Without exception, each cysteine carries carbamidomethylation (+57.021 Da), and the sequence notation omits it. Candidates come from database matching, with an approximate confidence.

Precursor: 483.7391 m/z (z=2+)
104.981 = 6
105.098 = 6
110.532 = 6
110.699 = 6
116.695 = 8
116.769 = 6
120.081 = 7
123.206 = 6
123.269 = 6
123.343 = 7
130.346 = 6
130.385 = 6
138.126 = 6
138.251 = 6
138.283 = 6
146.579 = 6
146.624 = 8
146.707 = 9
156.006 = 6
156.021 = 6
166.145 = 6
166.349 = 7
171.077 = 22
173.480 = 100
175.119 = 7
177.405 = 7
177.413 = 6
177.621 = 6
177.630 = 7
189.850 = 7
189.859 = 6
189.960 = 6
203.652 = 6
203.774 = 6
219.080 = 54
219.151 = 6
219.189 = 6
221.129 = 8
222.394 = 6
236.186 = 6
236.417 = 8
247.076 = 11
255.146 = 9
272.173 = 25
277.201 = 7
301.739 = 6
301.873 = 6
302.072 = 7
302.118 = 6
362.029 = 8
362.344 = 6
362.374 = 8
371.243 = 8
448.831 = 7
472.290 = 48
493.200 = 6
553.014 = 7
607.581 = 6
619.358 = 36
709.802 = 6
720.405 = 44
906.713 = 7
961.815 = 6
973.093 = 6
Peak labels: y1 175.119 | y2 272.173 | y3 371.243 | y4 472.290 | y5 619.358 | y6 720.405 | b2 247.076 | y2-NH3 255.146 | a2 219.080 | imm. F 120.081
Best hit: DMTFTVPR
Conf.: 99%
Next best: none in contention
Formula: C42H67N11O13S
Calculated mass: 965.4641 Da
Mass error: -0.4 ppm
Share of listed intensity explained: 35%
Bond coverage: 6 of 7
Protein match: Aspartokinase (DVU_1913, Q72AS8)
Protein's organism: Nitratidesulfovibrio vulgaris
Precursor neutral mass: 965.464 Da
Termini: one end was not made by the enzyme
Stretches of unproven order: D1-M2

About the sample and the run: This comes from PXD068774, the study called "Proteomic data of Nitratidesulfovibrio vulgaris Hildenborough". The sample derives from Nitratidesulfovibrio vulgaris str. Hildenborough. Sample details: strain: Hildenborough DSM 644; material: whole cell pellet; treatment: no sulfamethoxazole; dose: 0 µM; medium: hydrogen, acetate, sulfate; time: day 31, late stationary phase; extract: tryptic digest of crude extract. For digestion, trypsin was used. Instrument and fragmentation method: Orbitrap Fusion, HCD.